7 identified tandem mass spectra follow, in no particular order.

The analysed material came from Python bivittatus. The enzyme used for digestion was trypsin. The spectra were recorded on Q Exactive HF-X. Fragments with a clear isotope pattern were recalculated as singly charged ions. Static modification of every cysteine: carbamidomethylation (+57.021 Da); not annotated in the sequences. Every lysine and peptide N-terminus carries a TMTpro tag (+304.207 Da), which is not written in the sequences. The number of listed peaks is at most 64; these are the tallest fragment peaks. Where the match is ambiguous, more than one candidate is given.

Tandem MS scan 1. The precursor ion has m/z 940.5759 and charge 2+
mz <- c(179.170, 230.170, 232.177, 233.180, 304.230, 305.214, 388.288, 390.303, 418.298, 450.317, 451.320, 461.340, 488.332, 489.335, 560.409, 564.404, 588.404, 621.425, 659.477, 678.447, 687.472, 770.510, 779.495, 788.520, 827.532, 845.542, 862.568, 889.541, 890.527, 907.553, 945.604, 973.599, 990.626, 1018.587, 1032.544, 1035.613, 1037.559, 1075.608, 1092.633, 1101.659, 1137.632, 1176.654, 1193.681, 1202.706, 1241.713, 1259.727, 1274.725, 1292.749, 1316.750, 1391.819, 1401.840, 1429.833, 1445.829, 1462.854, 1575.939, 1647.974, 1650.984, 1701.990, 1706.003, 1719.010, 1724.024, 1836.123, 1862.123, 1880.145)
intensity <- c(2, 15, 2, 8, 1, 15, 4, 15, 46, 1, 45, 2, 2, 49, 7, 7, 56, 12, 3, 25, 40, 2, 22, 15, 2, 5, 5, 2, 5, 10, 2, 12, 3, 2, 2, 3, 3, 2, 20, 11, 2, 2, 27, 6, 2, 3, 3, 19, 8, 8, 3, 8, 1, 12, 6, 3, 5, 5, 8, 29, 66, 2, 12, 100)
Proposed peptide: LAVVTGQQTGGIK [99%]
Mods: only the fixed ones; Elemental formula: C71[13C]14H148N18[15N]4O24; Monoisotopic mass: 1879.1388 Da; Mass error: -0.8 ppm; Explained intensity: 77%; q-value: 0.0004; Precursor neutral mass: 1879.137 Da
Identified fragments:
305.214,whole tag
390.303,a1
418.298,b1
451.320,y1
461.340,a2
489.335,b2
560.409,a3
564.404,y2
588.404,b3
621.425,y3
659.477,a4
678.447,y4
687.472,b4
770.510,b5-H2O
779.495,y5
788.520,b5
827.532,b6-H2O
845.542,b6
889.541,y6-H2O
890.527,y6-NH3
907.553,y6
945.604,a7
973.599,b7
1018.587,y7-NH3
1035.613,y7
1075.608,y8-NH3
1092.633,y8
1101.659,b8
1176.654,y9-NH3
1193.681,y9
1202.706,b9
1241.713,b10-H2O
1259.727,b10
1292.749,y10
1316.750,b11
1391.819,y11
1401.840,a12
1429.833,b12
1445.829,y12-NH3
1462.854,y12
1880.145,prec

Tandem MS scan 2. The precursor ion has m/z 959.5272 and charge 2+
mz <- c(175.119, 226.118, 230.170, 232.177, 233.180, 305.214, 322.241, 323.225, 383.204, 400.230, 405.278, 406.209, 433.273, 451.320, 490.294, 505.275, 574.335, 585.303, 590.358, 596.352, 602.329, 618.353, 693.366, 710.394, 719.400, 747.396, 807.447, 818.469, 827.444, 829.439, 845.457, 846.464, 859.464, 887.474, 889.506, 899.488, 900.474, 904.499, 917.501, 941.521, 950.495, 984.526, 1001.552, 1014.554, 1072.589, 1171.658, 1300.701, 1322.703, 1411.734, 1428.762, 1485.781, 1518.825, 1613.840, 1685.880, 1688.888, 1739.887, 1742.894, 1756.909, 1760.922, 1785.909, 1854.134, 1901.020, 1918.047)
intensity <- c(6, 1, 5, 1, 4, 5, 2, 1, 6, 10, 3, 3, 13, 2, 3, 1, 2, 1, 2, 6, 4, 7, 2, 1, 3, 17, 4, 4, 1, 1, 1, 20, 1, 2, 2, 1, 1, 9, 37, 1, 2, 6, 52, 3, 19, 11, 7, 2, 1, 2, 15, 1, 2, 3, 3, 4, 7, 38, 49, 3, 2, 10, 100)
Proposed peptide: QGQEVAPPPNPVPQR [99%]
Mods: only the fixed ones; Elemental formula: C78[13C]7H137N23[15N]2O25; Monoisotopic mass: 1917.0393 Da; Mass error: +0.3 ppm; Explained intensity: 73%; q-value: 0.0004; Precursor neutral mass: 1917.040 Da
Identified fragments:
175.119,y1
226.118,internal PQ
305.214,whole tag
383.204,y3-NH3
400.230,y3
405.278,a1
406.209,internal PPPN
433.273,b1
490.294,b2
505.275,internal PPNPV
590.358,a3
596.352,y5
602.329,internal PPPNPV
618.353,b3
693.366,y6-NH3
710.394,y6
719.400,a4
747.396,b4
807.447,y7
818.469,a5
829.439,b5-NH3
846.464,b5
887.474,y8-NH3
889.506,a6
899.488,b6-H2O
900.474,b6-NH3
904.499,y8
917.501,b6
984.526,y9-NH3
1001.552,y9
1014.554,b7
1072.589,y10
1171.658,y11
1300.701,y12
1322.703,b10
1411.734,y13-NH3
1428.762,y13
1485.781,y14
1518.825,b12
1918.047,prec

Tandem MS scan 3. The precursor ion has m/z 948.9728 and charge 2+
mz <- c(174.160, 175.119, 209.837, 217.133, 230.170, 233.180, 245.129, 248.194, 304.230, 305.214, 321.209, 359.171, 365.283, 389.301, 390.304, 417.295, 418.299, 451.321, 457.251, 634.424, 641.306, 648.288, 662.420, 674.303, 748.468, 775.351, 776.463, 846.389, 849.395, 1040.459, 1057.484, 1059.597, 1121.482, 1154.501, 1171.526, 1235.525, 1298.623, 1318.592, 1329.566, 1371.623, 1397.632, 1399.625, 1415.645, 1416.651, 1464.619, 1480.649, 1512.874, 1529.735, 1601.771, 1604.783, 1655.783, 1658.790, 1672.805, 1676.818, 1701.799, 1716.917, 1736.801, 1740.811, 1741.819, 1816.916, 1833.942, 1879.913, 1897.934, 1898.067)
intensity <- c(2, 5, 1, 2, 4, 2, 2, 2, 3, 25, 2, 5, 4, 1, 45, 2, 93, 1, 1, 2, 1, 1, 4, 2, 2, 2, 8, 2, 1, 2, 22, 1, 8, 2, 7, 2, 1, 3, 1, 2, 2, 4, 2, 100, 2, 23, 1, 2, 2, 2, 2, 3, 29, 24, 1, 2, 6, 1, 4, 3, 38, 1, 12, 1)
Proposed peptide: IPFNPNATGCGAAM[Oxidation]R [90%]
Mods: oxidation on M14; Elemental formula: C74[13C]7H130N22[15N]2O24S2; Monoisotopic mass: 1895.9307 Da; Mass error: +0.2 ppm; Explained intensity: 44%; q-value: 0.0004; Precursor neutral mass: 1895.931 Da
Identified fragments:
175.119,y1
305.214,whole tag
359.171,internal PFN
390.304,a1
418.299,b1
457.251,y5-CH4SO
634.424,a3
641.306,internal PFNPNA
662.420,b3
674.303,y7-CH4SO
748.468,a4
775.351,y8-CH4SO
776.463,b4
846.389,y9-CH4SO
1057.484,y11-CH4SO
1121.482,y11
1171.526,y12-CH4SO
1235.525,y12
1318.592,y13-CH4SO
1415.645,y14-CH4SO

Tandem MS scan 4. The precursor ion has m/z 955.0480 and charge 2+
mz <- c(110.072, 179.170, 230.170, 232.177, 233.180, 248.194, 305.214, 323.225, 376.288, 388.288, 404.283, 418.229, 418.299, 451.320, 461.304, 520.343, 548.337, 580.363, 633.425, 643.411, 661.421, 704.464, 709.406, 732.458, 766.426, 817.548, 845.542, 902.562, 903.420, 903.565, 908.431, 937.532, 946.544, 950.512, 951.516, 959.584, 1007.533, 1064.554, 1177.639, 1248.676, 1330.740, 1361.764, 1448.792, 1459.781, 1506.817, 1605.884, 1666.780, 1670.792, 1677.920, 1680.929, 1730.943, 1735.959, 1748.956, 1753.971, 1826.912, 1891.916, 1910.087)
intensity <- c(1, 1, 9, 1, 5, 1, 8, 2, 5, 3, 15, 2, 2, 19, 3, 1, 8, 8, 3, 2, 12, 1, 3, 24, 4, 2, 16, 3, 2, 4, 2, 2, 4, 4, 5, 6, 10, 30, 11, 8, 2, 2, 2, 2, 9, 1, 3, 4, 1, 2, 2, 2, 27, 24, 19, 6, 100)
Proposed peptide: VGSLAIGGPSGEEK [99%]
Mods: only the fixed ones; Elemental formula: C71[13C]14H143N17[15N]4O27; Monoisotopic mass: 1908.0813 Da; Mass error: +0.1 ppm; Explained intensity: 47%; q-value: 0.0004; Precursor neutral mass: 1908.081 Da
Identified fragments:
305.214,whole tag
376.288,a1
404.283,b1
451.320,y1
461.304,b2
520.343,a3
548.337,b3
580.363,y2
633.425,a4
643.411,b4-H2O
661.421,b4
704.464,a5
709.406,y3
732.458,b5
766.426,y4
817.548,a6
845.542,b6
902.562,b7
950.512,y6
951.516,y6 isotope
959.584,b8
1007.533,y7
1064.554,y8
1177.639,y9
1248.676,y10
1361.764,y11
1448.792,y12

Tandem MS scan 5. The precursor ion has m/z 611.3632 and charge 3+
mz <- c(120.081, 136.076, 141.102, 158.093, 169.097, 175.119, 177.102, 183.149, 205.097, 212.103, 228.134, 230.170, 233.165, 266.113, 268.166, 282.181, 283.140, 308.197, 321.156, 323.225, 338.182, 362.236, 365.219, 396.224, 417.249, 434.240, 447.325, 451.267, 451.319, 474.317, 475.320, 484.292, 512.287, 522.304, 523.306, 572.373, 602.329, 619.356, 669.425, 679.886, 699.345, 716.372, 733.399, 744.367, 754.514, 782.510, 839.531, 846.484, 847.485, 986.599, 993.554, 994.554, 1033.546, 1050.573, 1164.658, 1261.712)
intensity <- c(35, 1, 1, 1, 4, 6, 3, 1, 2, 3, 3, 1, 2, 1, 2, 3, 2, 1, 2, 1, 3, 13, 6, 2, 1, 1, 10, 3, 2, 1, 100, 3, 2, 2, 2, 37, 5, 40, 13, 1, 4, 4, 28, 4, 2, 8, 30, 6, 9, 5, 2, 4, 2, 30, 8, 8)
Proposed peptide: GLPPLGFLNPALYR [99%]
Mods: only the fixed ones; Elemental formula: C82[13C]7H139N19[15N]2O20; Monoisotopic mass: 1831.0681 Da; Mass error: -0.2 ppm; Explained intensity: 89%; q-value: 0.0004; Precursor neutral mass: 1831.068 Da
Identified fragments:
120.081,immonium F
136.076,immonium Y
141.102,internal PA-CO
158.093,y1-NH3
169.097,internal PA
175.119,y1
177.102,internal GF-CO
205.097,internal GF
212.103,internal NP
228.134,internal LN
268.166,internal PLG
282.181,internal PAL
283.140,internal NPA
308.197,internal LPP
321.156,y2-NH3
338.182,y2
362.236,b1
365.219,internal PPLG
396.224,internal LNPA
434.240,y3-NH3
447.325,a2
451.267,y3
475.320,b2
512.287,internal PPLGF
522.304,y4
572.373,b3
602.329,y5-NH3
619.356,y5
669.425,b4
716.372,y6-NH3
733.399,y6
754.514,a5
782.510,b5
839.531,b6
846.484,y7
986.599,b7
993.554,y8
1033.546,y9-NH3
1050.573,y9

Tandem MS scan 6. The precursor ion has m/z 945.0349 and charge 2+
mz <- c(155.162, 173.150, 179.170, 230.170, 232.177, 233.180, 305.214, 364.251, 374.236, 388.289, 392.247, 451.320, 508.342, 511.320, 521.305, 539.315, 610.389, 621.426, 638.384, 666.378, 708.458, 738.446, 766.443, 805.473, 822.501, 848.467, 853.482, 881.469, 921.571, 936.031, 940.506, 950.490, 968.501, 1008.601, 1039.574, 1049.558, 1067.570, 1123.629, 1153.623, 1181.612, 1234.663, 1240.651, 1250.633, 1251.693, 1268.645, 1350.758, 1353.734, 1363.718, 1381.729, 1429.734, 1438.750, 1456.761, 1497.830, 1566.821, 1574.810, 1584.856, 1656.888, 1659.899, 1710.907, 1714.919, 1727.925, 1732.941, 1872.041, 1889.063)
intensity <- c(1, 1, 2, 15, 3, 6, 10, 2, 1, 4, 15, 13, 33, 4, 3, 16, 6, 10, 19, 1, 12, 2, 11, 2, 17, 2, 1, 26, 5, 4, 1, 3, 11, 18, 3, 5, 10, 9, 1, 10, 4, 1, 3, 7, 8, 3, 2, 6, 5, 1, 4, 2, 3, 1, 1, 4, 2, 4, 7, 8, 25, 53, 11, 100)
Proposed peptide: SFVQDSVNSLGK [99%]
Mods: only the fixed ones; Elemental formula: C71[13C]14H139N17[15N]4O26; Monoisotopic mass: 1888.0551 Da; Mass error: +0.1 ppm; Explained intensity: 73%; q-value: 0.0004; Precursor neutral mass: 1888.055 Da
Identified fragments:
305.214,whole tag
364.251,a1
392.247,b1
451.320,y1
508.342,y2
511.320,a2
521.305,b2-H2O
539.315,b2
610.389,a3
621.426,y3
638.384,b3
708.458,y4
738.446,a4
766.443,b4
805.473,y5-NH3
822.501,y5
881.469,b5
921.571,y6
936.031,prec-H2O++
940.506,a6
950.490,b6-H2O
968.501,b6
1008.601,y7
1039.574,a7
1049.558,b7-H2O
1067.570,b7
1123.629,y8
1153.623,a8
1181.612,b8
1234.663,y9-NH3
1240.651,a9
1250.633,b9-H2O
1251.693,y9
1268.645,b9
1350.758,y10
1353.734,a10
1363.718,b10-H2O
1381.729,b10
1438.750,b11
1497.830,y11
1889.063,prec

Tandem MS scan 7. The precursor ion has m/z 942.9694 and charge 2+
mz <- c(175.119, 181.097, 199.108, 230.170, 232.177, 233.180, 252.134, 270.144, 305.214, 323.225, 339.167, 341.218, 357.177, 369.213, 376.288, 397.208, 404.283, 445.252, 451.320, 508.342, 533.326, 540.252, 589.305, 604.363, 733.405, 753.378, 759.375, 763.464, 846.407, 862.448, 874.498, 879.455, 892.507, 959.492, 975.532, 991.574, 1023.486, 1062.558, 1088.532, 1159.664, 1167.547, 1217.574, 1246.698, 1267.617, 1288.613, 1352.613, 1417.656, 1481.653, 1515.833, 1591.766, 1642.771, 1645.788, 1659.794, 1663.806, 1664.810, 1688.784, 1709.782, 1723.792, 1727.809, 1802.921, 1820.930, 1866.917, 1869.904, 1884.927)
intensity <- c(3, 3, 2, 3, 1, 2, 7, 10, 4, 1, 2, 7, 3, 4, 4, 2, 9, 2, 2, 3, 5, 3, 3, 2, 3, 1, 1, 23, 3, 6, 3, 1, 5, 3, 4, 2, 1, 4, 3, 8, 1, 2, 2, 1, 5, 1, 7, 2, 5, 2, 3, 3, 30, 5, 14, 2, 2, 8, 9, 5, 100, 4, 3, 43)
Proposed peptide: VEAEELSGSM[Oxidation]SGGVGR [90%]
Mods: oxidation on M10; Elemental formula: C70[13C]7H130N20[15N]2O30S; Monoisotopic mass: 1883.9219 Da; Mass error: +1.2 ppm; Explained intensity: 29%; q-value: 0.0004; Precursor neutral mass: 1883.924 Da
Identified fragments:
175.119,y1
305.214,whole tag
376.288,a1
404.283,b1
445.252,y5
533.326,b2
604.363,b3
733.405,b4
759.375,y9-CH4SO
846.407,y10-CH4SO
862.448,b5
959.492,y11-CH4SO
975.532,b6
1023.486,y11
1062.558,b7
1088.532,y12-CH4SO
1217.574,y13-CH4SO
1288.613,y14-CH4SO
1352.613,y14
1417.656,y15-CH4SO
1481.653,y15
1884.927,prec